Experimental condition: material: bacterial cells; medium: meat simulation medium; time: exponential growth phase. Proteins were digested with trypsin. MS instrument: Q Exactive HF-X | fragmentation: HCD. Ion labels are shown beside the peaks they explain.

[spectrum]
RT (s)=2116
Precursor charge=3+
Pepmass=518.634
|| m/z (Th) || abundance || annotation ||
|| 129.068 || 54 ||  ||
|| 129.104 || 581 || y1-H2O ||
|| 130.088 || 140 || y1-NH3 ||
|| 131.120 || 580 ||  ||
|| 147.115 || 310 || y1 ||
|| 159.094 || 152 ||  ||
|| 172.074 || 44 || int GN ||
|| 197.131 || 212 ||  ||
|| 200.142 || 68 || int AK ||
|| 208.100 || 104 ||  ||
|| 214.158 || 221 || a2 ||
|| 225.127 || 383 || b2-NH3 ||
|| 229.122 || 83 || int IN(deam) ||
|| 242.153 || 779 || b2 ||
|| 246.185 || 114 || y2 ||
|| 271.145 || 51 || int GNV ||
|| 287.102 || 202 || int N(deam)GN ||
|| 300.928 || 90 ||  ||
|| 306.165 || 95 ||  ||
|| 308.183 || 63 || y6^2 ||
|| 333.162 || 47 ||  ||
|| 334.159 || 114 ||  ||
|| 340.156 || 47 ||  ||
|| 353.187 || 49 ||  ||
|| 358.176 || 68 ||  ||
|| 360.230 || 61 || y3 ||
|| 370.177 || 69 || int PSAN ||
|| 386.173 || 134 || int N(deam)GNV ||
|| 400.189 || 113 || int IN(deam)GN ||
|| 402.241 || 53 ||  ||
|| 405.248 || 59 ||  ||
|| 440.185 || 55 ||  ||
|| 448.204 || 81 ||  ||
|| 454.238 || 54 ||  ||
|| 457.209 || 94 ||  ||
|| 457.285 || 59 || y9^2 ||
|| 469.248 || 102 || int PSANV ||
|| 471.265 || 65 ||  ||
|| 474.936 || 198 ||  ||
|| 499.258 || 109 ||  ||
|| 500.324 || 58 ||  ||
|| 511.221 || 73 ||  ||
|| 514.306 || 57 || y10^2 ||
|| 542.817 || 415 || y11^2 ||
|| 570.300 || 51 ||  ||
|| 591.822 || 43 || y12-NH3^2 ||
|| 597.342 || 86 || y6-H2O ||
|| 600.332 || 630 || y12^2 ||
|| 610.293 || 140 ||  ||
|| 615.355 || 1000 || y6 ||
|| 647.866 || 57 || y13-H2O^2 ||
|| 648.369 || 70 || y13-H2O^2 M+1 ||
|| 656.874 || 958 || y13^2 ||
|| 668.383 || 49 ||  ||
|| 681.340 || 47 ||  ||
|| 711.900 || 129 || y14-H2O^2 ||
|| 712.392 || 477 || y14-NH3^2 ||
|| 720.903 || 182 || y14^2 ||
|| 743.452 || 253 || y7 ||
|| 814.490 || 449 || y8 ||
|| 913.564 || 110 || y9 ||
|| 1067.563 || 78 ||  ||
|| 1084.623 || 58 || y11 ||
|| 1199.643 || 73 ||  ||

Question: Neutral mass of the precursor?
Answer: The calculation (m/z − 1.00728) × 3 returns 1552.880 Da.

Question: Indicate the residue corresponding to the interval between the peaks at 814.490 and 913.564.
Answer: The interval measures 99.074 and matches valine (V), residue mass 99.068.

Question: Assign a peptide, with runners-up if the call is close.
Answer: {"IQIN(deam)GNVAKPSANVK": "almost certain, 99%"}

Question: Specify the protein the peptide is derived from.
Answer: RQC P-site tRNA stabilizing factor (hslR, A0A1D2L6X0, Brochothrix thermosphacta), residues 32 to 46.

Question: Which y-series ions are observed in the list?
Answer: y1, y2, y3, y6, y7, y8, y9, y10, y11, y12, y13 and y14.

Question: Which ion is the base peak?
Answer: That peak, m/z 615.355, is y6: the last 6 residues (PSANVK), charge 1+.

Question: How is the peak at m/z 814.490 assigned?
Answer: m/z 814.490 is assigned as y8, that is, the last 8 residues (AKPSANVK), charge 1+.